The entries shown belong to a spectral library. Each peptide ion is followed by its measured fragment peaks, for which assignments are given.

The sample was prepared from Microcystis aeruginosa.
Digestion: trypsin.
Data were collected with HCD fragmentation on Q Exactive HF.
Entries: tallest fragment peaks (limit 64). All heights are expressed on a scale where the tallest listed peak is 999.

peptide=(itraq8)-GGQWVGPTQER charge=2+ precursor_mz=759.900
101.071 72 imm. Q
112.087 120 imm. R-NH3
139.086 84
141.093 169
141.102 64
143.100 226
145.100 153
145.109 198
147.109 263
149.116 96
155.081 82 internal GP
158.092 170 y1-NH3+
159.091 95 imm. W
159.104 104
160.087 359
161.110 135
162.094 104
163.098 501
163.111 84
166.102 200
175.119 870 y1+
201.183 800
203.184 331
205.191 175
219.194 351
221.194 149
255.086 62
256.129 67 internal GPT
304.161 86 y2+
305.210 126 whole tag
309.155 61
322.211 108
329.128 61
362.231 463 b1+
419.252 254 b2+
436.280 111
451.315 60
519.313 158 a3+
547.311 631 b3+
613.291 118 y5-NH3+
630.320 153 y5+
670.315 265 y6-NH3+
687.341 649 y6+
705.395 311 a4+
733.390 372 b4+
751.387 77 parent-NH3++
786.409 308 y7+
804.463 88 a5+
832.459 243 b5+
889.480 139 b6+
972.490 232 y8+
1100.546 68 y9+
1157.572 177 y10+
1197.579 91
1198.567 74
1214.591 999
1299.587 63
1300.614 157
1301.601 116
1356.667 73
1358.669 76
1372.678 137
1374.698 182
1378.710 126
P(correct): 0.99